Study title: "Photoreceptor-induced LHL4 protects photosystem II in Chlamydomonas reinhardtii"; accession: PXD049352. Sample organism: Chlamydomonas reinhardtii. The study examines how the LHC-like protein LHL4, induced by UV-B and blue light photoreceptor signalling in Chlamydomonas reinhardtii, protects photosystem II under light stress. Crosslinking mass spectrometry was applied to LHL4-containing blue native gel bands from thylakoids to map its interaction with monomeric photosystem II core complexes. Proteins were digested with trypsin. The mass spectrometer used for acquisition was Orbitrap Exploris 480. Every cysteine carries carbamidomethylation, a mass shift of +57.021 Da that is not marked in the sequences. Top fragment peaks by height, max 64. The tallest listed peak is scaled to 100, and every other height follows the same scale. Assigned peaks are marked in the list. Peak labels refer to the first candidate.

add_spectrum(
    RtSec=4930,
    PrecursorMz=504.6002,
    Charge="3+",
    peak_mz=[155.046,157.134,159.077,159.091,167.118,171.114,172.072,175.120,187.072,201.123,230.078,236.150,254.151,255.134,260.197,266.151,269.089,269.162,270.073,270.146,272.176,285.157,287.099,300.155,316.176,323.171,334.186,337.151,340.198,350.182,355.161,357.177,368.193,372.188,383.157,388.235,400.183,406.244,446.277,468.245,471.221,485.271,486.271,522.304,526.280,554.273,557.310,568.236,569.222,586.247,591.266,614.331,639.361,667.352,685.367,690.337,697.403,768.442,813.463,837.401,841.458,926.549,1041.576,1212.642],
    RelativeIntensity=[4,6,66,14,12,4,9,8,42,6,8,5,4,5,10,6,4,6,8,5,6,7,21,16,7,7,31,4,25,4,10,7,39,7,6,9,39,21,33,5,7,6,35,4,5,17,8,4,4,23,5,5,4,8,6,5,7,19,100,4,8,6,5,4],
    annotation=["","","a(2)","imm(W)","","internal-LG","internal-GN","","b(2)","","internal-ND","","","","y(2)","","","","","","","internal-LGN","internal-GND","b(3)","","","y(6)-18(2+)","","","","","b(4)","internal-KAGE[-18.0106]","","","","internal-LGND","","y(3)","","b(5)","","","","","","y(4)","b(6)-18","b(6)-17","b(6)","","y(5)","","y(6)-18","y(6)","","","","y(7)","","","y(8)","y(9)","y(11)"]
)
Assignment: DALGNDIKAGE[-18.0106]WLK
Conf.: high, 90%
Molecular formula: C68H106N18O21
Calculated monoisotopic mass: 1510.7780 Da
Precursor mass error: +0.5 ppm
Matched intensity: 63%
Bonds covered: 11 of 13
Source protein: Cytochrome b6-f complex iron-sulfur subunit, chloroplastic (petC, P49728)
Species: Chlamydomonas reinhardtii
Residues the ladder does not order: D1-A2, L13-K14